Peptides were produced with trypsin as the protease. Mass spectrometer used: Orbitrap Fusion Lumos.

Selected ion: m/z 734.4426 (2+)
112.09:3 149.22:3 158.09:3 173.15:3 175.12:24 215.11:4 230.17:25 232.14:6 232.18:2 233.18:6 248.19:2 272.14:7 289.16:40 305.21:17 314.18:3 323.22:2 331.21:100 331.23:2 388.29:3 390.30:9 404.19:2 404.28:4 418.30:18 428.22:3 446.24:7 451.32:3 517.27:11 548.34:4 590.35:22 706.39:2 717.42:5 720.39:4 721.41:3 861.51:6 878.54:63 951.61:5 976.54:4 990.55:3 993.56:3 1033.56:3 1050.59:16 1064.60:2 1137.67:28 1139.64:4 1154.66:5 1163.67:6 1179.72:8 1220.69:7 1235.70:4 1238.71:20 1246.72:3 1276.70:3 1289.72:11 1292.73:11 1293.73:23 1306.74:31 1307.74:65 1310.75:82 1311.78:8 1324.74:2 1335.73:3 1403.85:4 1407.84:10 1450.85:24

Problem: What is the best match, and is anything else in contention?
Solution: [TMTpro]-IGDK[TMTpro]DVGR
ID confidence: confident

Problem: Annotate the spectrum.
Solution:
  112.09 R-NH3 immonium
  158.09 y1-NH3
  175.12 y1
  215.11 y2-NH3
  232.14 y2
  305.21 intact tag
  314.18 y3-NH3
  331.21 y3
  390.30 a1
  418.30 b1
  428.22 y4-H2O
  446.24 y4
  590.35 b3
  720.39 int GDK[TMTpro]D
  861.51 y5-NH3
  878.54 y5
  976.54 y6-NH3
  993.56 y6
  1033.56 y7-NH3
  1050.59 y7
  1137.67 b5

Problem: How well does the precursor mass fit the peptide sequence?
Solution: The m/z should be 734.4424 in theory, so the error is +0.3 ppm.